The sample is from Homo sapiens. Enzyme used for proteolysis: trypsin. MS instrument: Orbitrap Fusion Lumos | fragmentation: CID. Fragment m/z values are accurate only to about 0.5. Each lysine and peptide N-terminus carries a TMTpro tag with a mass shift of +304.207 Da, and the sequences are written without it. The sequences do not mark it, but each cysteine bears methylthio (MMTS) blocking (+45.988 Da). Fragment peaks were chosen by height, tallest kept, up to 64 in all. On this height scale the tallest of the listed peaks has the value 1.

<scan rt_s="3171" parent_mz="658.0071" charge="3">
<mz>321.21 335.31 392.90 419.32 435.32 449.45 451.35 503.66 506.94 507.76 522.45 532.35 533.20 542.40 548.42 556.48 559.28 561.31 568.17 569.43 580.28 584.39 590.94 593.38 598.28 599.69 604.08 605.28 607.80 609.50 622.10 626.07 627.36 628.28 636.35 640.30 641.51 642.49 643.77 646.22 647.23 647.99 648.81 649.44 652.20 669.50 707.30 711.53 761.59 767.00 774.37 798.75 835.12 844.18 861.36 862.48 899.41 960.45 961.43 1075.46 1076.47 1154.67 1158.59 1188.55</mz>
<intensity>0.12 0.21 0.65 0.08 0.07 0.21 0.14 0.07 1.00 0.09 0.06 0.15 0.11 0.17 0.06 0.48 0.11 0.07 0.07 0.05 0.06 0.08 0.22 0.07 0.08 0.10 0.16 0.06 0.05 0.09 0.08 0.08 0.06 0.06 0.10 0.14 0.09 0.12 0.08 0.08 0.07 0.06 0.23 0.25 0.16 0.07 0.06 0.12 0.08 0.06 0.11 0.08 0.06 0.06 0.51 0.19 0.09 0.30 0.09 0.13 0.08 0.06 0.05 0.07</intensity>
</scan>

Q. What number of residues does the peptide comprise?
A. The peptide has 14 residues.

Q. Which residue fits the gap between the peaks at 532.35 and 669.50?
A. The interval measures 137.15 and matches histidine (H), residue mass 137.06.

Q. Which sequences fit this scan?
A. {"NLHDLDVSDNQLER": "almost certain"}

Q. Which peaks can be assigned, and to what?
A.
m/z 506.94: b6(2+)
m/z 392.90: b4(2+)
m/z 861.36: y7
m/z 556.48: b7(2+)
m/z 960.45: y8
m/z 648.81: b9-NH3(2+) or b9-H2O(2+)
m/z 590.94: b8-H2O(2+)
m/z 335.31: b3(2+)
m/z 449.45: b5(2+)
m/z 862.48: y7 13C
m/z 532.35: b2
m/z 1075.46: y9
m/z 774.37: y6
m/z 599.69: b8(2+)
m/z 899.41: b13(2+)
m/z 961.43: y8 13C
m/z 1076.47: y9 13C
m/z 419.32: b1
m/z 1188.55: y10
m/z 669.50: b3
m/z 835.12: b12(2+)

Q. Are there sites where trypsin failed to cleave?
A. No site was missed.

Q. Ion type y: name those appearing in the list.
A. y6, y7, y8, y9 and y10.

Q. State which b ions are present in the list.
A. b1, b2, b3, b4, b5, b6, b7, b8, b12 and b13.

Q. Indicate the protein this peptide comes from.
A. Vasorin (VASN, Q6EMK4), residues 217 to 230.